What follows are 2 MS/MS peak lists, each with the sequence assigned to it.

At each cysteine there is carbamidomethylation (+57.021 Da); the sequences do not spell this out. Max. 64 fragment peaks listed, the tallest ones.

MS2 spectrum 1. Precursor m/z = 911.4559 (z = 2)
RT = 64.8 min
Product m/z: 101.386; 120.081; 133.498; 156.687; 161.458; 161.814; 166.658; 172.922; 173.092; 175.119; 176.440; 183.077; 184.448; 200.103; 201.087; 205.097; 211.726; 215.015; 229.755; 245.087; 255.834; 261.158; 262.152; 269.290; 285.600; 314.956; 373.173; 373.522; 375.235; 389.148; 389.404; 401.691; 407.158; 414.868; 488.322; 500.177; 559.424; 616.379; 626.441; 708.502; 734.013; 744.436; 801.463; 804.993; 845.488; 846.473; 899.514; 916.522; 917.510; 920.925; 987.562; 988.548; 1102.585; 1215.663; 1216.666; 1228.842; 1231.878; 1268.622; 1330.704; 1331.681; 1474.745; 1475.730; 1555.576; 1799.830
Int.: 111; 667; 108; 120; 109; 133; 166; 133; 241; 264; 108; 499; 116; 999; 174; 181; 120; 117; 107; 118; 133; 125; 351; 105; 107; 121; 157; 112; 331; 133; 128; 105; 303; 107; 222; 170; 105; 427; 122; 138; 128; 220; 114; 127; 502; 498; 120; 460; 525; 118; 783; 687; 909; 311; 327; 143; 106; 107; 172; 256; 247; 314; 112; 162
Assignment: AQ[+0.9840]FGSDLDAATQQLLSR
Confidence: 85%
Other candidates: AQFGSDLDAATQQLLSR as its M+1 isotope (15%)
Mass error: +3.7 ppm | Neutral mass: 1820.897 Da | Order taken from the database: A1-Q2, G4-S5
Peak labels (best match): y1 at 175.119; y2 at 262.152; y3 at 375.235; y4 at 488.322; y5 at 616.379; y6 at 744.436; y7 at 845.488; y8 at 916.522; y9 at 987.562; y10 at 1102.585; y11 at 1215.663; y12 at 1330.704; y14 at 1474.745; b2 at 201.087; b2-H2O at 183.077; a2 at 173.092; internal FG at 205.097; internal GSDL at 373.173; internal FGSD at 407.158; imm. F at 120.081; y11 isotope at 1216.666

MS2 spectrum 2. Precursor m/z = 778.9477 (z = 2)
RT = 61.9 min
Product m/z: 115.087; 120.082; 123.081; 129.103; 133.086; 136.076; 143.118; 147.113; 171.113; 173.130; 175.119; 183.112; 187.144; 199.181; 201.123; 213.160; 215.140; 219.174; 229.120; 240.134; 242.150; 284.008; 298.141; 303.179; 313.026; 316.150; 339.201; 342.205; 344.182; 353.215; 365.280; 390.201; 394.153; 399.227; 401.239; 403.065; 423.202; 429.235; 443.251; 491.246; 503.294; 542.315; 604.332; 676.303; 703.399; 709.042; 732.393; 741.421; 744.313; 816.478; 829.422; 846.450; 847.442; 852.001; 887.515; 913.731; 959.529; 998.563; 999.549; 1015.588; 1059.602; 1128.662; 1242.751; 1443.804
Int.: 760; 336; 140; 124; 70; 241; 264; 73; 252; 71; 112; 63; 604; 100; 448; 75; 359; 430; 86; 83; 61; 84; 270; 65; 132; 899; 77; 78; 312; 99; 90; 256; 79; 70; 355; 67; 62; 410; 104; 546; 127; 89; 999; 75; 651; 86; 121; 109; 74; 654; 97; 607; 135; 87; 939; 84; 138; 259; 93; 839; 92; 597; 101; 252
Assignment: LSDILQALVLTGGEK
Confidence: 99%
Other candidates: none found
Mass error: -0.8 ppm | Neutral mass: 1555.881 Da | Order taken from the database: G12-E14
Peak labels: y1 at 147.113; y4 at 390.201; y5 at 491.246; y6 at 604.332; y7 at 703.399; y8 at 816.478; y9 at 887.515; y10 at 1015.588; y11 at 1128.662; y14 at 1443.804; b2 at 201.123; b3 at 316.150; b4 at 429.235; b5 at 542.315; b7 at 741.421; y1-H2O at 129.103; y10-NH3 at 998.563; b2-H2O at 183.112; b3-H2O at 298.141; a2 at 173.130; a4 at 401.239; internal LT-CO at 187.144; internal LV at 213.160; internal LT at 215.140; internal DI at 229.120; internal LQ at 242.150; internal DIL at 342.205

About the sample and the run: The sample was prepared from Homo sapiens. The method of fragmentation was HCD.